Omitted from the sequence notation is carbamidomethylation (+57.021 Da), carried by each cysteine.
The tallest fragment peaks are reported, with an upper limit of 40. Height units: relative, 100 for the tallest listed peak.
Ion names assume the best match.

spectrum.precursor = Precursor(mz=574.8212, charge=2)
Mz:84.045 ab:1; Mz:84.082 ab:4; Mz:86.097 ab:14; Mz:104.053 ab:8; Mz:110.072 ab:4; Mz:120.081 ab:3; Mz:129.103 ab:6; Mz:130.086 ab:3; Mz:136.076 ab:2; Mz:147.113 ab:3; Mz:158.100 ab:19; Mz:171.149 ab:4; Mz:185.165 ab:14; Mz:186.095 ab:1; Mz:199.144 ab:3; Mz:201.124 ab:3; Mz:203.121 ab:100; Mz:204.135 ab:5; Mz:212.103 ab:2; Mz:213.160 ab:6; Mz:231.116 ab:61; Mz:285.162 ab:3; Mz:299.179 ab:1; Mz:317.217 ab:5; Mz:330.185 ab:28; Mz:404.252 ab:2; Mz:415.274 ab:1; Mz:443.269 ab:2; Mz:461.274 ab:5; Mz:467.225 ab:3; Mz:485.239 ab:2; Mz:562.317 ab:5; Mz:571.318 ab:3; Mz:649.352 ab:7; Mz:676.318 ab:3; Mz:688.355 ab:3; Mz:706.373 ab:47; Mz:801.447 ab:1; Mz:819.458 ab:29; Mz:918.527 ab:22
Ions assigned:
* 84.082 = imm K-NH3
* 86.097 = imm L/I
* 104.053 = imm M
* 129.103 = y1-H2O
* 130.086 = y1-NH3
* 147.113 = y1
* 171.149 = int. VV-CO
* 185.165 = int. VL-CO
* 199.144 = int. VV
* 201.124 = int. SI
* 203.121 = a2
* 204.135 = y2
* 213.160 = int. VL
* 231.116 = b2
* 317.217 = y3
* 330.185 = b3
* 404.252 = y4
* 415.274 = a4
* 443.269 = b4
* 461.274 = y5
* 562.317 = y6
* 649.352 = y7
* 706.373 = y8
* 801.447 = y9-H2O
* 819.458 = y9
* 918.527 = y10
Candidate sequences:
1. MVVLGSTGSIGK 99%
Modified residues: none
Formula: C49H89N13O16S
Monoisotopic mass: 1147.6271 Da
Error: +0.7 ppm
Explained intensity: 88%
Bonds covered: 10 of 11
Organism: Helicobacter pylori
Neutral mass: 1147.628 Da
Residues the ladder does not order: M1-V2

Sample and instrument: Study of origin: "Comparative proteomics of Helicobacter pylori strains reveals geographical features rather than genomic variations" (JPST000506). Sample details: organism: Helicobacter pylori. Digestion enzyme: trypsin.